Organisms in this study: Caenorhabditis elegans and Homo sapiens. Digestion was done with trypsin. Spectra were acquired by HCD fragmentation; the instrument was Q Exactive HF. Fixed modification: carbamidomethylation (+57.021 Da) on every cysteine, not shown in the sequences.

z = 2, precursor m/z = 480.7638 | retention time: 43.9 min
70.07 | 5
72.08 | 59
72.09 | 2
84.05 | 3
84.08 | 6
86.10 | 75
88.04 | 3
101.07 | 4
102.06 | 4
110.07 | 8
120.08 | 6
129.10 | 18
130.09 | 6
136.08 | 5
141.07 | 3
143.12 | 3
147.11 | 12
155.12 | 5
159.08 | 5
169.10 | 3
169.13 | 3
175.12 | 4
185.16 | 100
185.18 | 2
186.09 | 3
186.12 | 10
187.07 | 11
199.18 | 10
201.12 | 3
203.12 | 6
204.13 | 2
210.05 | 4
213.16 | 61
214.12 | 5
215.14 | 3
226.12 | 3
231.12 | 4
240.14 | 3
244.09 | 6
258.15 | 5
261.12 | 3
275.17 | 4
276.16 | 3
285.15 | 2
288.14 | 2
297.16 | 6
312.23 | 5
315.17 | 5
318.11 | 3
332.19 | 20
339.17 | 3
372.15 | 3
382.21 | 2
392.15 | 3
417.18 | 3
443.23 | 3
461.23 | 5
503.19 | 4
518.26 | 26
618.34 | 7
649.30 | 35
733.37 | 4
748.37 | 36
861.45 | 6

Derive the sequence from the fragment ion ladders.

At charge 2+, a precursor m/z of 480.7638 gives a neutral mass of 959.513 Da.

y ions read from the C-terminal end; the starting point is water plus a proton (19.018):
y1 147.11: +128.09 = K
y2 275.17: +128.06 = Q
y3 332.19: +57.02 = G
y4 461.23: +129.04 = E
y5 518.26: +57.03 = G
y6 649.30: +131.04 = M
y7 748.37: +99.07 = V
y8 861.45: +113.08 = L/I
Last y ion to MH+: 99.07 = V

b ions in order from the N-terminus, measured from a proton (1.007):
b2 213.16: +212.15 = a gap consistent with L/I + V
b3 312.23: +99.07 = V

The matched sequence, VLVMGEGQK, has a theoretical mass of 959.511 Da. Note that the steps do not separate L from I.

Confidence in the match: 0.99
Peak assignments: 147.11: y1; 275.17: y2; 332.19: y3; 461.23: y4; 518.26: y5; 649.30: y6; 748.37: y7; 861.45: y8; 213.16: b2; 312.23: b3; 129.10: y1-H2O; 130.09: y1-NH3; 258.15: y2-NH3; 315.17: y3-NH3; 443.23: y4-H2O; 185.16: a2; 159.08: internal GE-CO; 186.09: internal GQ; 187.07: internal GE; 203.12: internal VM-CO; 231.12: internal VM; 244.09: internal GEG; 288.14: internal VMG; 318.11: internal MGE; 372.15: internal GEGQ; 417.18: internal VMGE; 72.08: imm(V); 84.05: imm(E-H2O); 84.08: imm(K-NH3); 86.10: imm(L/I); 101.07: imm(Q); 102.06: imm(E)